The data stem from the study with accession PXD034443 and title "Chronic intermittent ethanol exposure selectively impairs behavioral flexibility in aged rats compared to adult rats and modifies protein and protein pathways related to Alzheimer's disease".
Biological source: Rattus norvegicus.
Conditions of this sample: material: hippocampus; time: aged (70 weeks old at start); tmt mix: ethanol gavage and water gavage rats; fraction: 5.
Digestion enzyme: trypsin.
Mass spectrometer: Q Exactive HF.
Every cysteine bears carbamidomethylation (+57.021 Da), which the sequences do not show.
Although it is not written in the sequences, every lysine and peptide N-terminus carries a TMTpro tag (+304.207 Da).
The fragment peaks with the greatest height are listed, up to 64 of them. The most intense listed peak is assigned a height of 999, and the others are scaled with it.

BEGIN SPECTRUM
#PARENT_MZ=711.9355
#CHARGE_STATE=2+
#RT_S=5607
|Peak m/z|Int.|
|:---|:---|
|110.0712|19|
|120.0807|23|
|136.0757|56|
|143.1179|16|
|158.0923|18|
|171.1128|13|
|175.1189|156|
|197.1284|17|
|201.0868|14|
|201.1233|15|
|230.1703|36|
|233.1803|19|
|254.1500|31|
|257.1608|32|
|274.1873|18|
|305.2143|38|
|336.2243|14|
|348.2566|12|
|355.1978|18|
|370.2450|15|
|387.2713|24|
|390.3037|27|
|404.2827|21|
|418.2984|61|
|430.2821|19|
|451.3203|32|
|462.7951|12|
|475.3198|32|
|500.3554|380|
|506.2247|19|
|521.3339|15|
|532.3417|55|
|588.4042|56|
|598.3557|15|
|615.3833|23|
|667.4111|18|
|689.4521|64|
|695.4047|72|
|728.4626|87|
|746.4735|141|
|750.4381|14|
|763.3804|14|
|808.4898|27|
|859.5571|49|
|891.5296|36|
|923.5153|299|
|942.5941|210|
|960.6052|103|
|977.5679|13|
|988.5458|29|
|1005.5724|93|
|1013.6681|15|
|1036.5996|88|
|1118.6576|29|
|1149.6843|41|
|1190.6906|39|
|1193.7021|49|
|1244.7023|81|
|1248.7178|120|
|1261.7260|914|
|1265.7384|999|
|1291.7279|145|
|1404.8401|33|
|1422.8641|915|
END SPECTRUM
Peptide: LNYLDILVR (0.99)
Mods: only the fixed ones; Calculated mass: 1421.8567 Da; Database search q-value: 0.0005; Organism: Rattus norvegicus; Precursor neutral mass: 1421.856 Da
Annotation:
ion	m/z
imm Y	136.08
y1-NH3	158.09
y1	175.12
y2-NH3	257.16
y2	274.19
whole tag	305.21
y3-NH3	370.25
y3	387.27
a1	390.30
b1	418.30
y4	500.36
NYLD internal	506.22
b2	532.34
y5-NH3	598.36
y5	615.38
a3	667.41
b3	695.40
y6	728.46
b4	808.49
y7	891.53
b5	923.52
y8-NH3	988.55
y8	1005.57
b6	1036.60
b7	1149.68
precursor	1422.86